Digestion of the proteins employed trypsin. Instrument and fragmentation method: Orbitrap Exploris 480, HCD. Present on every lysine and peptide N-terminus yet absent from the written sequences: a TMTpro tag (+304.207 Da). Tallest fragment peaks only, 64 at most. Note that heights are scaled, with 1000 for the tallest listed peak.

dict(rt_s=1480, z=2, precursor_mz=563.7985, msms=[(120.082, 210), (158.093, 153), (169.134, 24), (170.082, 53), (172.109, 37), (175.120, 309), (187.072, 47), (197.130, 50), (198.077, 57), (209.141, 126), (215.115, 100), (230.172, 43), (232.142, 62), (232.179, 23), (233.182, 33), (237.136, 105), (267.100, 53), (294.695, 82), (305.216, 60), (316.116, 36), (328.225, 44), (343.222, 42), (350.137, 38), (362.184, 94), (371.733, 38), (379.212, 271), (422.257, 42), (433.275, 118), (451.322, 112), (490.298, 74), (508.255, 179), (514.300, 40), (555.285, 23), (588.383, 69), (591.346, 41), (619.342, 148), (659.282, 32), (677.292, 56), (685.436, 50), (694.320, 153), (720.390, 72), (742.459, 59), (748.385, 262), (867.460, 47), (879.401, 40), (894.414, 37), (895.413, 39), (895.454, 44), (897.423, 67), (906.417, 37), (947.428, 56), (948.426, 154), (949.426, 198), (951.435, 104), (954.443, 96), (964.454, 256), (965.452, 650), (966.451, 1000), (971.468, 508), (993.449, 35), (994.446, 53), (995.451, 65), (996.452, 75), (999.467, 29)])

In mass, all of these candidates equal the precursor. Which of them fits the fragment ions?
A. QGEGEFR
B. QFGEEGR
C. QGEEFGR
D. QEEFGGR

The answer is QGEEFGR, option C. Looking at matched b and y ions, we get 6 for A, 5 for B, 10 for C and 5 for D.

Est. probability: 99%
Peak identities:
y1	175.120
y2	232.142
y3	379.212
y4	508.255
y6	694.320
b1	433.275
b2	490.298
b3	619.342
b4	748.385
b5	895.454
y1-17	158.093
y2-17	215.115
y3-17	362.184
y6-17	677.292
a3	591.346
a4	720.390
a5	867.460
precursor-17^2+	555.285
int. GEE	316.116
imm. F	120.082
whole tag	305.216